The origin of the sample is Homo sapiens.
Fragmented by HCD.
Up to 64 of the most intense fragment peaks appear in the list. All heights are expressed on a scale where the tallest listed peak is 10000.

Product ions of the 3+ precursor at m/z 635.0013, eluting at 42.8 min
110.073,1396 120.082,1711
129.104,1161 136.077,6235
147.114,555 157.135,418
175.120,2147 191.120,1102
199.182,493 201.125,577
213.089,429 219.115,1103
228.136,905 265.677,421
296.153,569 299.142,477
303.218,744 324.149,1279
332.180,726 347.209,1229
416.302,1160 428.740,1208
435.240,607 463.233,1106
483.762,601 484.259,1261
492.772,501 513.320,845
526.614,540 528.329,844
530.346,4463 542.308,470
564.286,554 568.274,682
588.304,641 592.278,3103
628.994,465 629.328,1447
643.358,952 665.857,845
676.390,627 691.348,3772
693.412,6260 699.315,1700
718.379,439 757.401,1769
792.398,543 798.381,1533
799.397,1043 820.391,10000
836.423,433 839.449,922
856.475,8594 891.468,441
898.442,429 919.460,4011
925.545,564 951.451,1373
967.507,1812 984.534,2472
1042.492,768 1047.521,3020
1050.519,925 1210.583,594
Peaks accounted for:
- Imm-H, 110.073
- Imm-Y, 136.077
- y1, 175.120
- internal-VQ, 228.136
- y4^2, 265.677
- y2, 303.218
- y5^2, 347.209
- y3, 416.302
- y6^2, 428.740
- a4, 435.240
- b4, 463.233
- y7-NH3^2, 484.259
- y7^2, 492.772
- y4-NH3, 513.320
- y12^3, 526.614
- y4, 530.346
- y8^2, 542.308
- a5, 564.286
- b5, 592.278
- p-H2O^3, 628.994
- p-NH3^3, 629.328
- y5-NH3, 676.390
- b6, 691.348
- y5, 693.412
- a7, 792.398
- b7, 820.391
- y6-NH3, 839.449
- y6, 856.475
- a8, 891.468
- b8, 919.460
- y7-NH3, 967.507
- y7, 984.534
- b9, 1047.521
- b10, 1210.583
Proposed sequence: (pyro)-QLTHEVEVQYYNIKR
Certainty: secure
Runners-up: none
Mods: cyclisation to pyroglutamate on the N-terminus; Elemental formula: C86H131N23O26; Calculated mass: 1901.9636 Da; Precursor mass error: +9.7 ppm; Intensity explained: 74%; Taxon: Homo sapiens; Neutral mass: 1901.982 Da; Residues the ladder does not order: Q1-T3